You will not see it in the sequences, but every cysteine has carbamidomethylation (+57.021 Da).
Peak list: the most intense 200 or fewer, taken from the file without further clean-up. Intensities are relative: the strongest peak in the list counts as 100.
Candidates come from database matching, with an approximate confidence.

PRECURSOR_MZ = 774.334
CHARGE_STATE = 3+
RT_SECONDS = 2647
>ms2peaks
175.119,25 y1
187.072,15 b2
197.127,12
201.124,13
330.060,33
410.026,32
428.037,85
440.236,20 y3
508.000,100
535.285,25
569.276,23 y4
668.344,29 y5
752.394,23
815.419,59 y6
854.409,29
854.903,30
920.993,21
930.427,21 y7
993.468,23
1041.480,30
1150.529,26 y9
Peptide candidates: {"DAASVHGESGMEGYDFVEHQR": "good, 90%"}
Modifications: none; Chemical formula: C97H141N29O36S; Theoretical neutral mass: 2319.9815 Da; Intensity explained: 32%; Protein: Non-specific ribonucleoside hydrolase RihC (rihC, A6T4G4); Protein positions: 76-96; Organism: Klebsiella pneumoniae

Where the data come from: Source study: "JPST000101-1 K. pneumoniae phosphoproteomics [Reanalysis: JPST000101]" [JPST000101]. Species sampled: Klebsiella pneumoniae. Conditions of this sample: extract: phosphopeptide enrichment. For digestion, trypsin was used. Analysis was carried out on TripleTOF 5600.